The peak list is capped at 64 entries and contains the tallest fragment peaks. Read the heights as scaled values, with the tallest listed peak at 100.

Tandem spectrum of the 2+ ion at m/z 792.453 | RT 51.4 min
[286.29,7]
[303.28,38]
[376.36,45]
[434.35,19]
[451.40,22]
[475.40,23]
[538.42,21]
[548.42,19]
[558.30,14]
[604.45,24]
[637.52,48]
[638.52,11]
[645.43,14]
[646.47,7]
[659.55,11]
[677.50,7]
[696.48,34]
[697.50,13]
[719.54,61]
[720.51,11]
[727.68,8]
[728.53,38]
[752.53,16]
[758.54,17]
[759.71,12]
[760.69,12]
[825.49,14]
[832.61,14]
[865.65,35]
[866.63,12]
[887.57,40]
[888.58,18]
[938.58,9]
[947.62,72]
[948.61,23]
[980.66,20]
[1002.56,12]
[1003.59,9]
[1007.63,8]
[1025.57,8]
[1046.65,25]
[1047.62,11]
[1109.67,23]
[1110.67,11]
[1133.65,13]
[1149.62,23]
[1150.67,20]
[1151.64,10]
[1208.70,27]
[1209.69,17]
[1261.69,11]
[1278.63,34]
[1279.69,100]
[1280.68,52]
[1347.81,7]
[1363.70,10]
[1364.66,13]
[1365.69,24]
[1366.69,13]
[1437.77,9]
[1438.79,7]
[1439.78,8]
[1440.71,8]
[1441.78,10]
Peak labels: 947.62 b6 | 719.54 b4 | 637.52 y3 | 376.36 b1 | 865.65 y5 | 1208.70 y8 | 1046.65 b7 | 604.45 b3 | 475.40 b2 | 948.61 b6 isotope | 1109.67 y7 | 451.40 y1 | 538.42 y2 | 980.66 y6 | 434.35 y1-NH3 | 1209.69 y8 isotope | 752.53 y4 | 832.61 b5 | 1133.65 b8 | 866.63 y5 isotope | 638.52 y3 isotope | 720.51 b4 isotope | 1047.62 b7 isotope | 1110.67 y7 isotope
Peptide call: (itraq8)-AVEDLDVSK(itraq8)
Assignment confidence: 90%
Chemical formula: C55[13C]14H118N16[15N]2O23
Explained intensity: 45%

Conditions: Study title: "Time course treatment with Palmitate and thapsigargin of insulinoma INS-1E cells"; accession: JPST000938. Derived from Rattus rattus. Conditions of this sample: material: INS-1E insulinoma cells; strain: INS-1E. Protease: trypsin. Fragmentation was carried out by CID, with LTQ Orbitrap Velos as the instrument. MS2 resolution: low (0.5 m/z tolerance).